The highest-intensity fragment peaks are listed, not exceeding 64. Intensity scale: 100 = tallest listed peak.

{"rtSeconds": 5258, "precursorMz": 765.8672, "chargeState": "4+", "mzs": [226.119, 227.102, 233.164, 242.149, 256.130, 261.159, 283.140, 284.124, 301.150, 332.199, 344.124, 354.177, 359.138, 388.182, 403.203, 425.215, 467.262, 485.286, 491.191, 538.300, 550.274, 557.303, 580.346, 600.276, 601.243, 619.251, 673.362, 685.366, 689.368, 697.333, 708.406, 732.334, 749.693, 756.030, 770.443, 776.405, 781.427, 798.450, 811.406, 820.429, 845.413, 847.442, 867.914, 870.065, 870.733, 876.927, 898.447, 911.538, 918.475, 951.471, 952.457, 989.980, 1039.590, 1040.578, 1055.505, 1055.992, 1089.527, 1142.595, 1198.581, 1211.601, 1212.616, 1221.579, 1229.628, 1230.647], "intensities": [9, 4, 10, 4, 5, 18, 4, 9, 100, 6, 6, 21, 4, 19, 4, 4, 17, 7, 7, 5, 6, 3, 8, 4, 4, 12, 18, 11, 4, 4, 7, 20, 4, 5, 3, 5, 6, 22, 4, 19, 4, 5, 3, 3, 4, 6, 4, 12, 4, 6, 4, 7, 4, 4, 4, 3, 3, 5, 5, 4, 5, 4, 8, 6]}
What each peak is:
y6 673.36
y7 820.43
b16-H2O(2+) 867.91
b16(2+) 876.93
y8 951.47
b18(2+) 989.98
b19(2+) 1055.51
Top candidate: SADVEKLADELHM(+15.99)PSLPEMMFGDNVLR
Conf.: possible
Alternative assignments: -
Neutral mass: 3059.440 Da
Likely also present: LFAPQQILQCSPAN, 2+, precursor 765.39. Ions: b2 261.16, y3 301.15, b3 332.20, y4 388.18, y5 491.19, y6 619.25, b6 685.37, y7 732.33, b7 798.45, y8 845.41, b8 911.54, b9 1039.59, b10 1142.60, y11 1198.58, b11 1229.63

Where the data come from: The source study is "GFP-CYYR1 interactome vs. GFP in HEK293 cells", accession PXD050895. Source species: Homo sapiens. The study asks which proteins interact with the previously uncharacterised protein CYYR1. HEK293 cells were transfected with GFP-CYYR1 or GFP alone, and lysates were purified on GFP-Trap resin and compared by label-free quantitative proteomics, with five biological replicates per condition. Conditions of this sample: strain: HEK293; material: cell lysate; extract: GFP-Trap affinity pull-down. The digest was prepared with trypsin. Acquired on Q Exactive HF-X with HCD.